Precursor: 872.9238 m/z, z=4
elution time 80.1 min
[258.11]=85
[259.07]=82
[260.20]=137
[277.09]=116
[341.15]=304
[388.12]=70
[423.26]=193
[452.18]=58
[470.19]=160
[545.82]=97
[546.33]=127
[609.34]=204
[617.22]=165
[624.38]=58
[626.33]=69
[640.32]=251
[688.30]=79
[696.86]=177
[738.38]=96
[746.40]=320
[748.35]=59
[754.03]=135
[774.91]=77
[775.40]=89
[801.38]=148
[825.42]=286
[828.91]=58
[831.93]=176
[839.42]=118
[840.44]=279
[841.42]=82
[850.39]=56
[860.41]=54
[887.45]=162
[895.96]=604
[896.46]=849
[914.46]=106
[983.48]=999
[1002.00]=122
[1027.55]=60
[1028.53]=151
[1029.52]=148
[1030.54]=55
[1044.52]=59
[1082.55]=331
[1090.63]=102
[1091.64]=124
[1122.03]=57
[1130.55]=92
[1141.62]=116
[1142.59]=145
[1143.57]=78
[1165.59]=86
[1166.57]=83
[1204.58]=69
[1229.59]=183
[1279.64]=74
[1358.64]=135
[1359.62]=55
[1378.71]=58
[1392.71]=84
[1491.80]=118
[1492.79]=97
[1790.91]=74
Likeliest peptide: LPSC(+71.04)SLEIIDHIVGNQPDQEM(+15.99)VSASEWYLK
Assignment confidence: confident, 98%
Modified residues: propionamide on C4 and oxidation on M21
Elemental formula: C153H238N38O51S2
Precursor mass error: +0.6 ppm
Bond coverage: 21 of 29
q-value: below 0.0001
Protein: 4-hydroxyphenylpyruvate dioxygenase (HPD, Q5EA20)
Residues: 173-202
Precursor neutral mass: 3487.666 Da
Matched peaks:
- y8, 983.48
- y7, 896.46
- b16(2+), 895.96
- y9, 1082.55
- b13(2+), 746.40
- internal-QPD, 341.15
- y6, 825.42
- b11(2+), 640.32
- y4, 609.34
- y3, 423.26
- y10, 1229.59
- b12(2+), 696.86
- b15(2+), 831.93
- b16-17(2+), 887.45
- internal-PDQE, 470.19
- b7, 801.38
- b10, 1142.59
- y2, 260.20
- y11, 1358.64
- b18(2+), 1002.00
- b13, 1491.80
- internal-EM(+15.99), 277.09
- b8, 914.46
- y5, 738.38
- b20(2+), 1130.55
- y10-64, 1165.59
- internal-QE, 258.11
- b12, 1392.71
- internal-EM(+15.99)-18, 259.07
- internal-PSC(+71.04)SLE, 688.30
- b14(2+), 774.91
- b11, 1279.64
- b16, 1790.91
- b9, 1027.55
- b20-17(2+), 1122.03

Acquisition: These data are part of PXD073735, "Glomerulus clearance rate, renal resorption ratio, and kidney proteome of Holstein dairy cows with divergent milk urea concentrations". Sample: Bos taurus. Experimental condition: strain: German Holstein; material: kidney cortex and medulla; medium: total mixed ration, 15% crude protein. For digestion, trypsin was used. For these measurements the instrument was Q Exactive HF.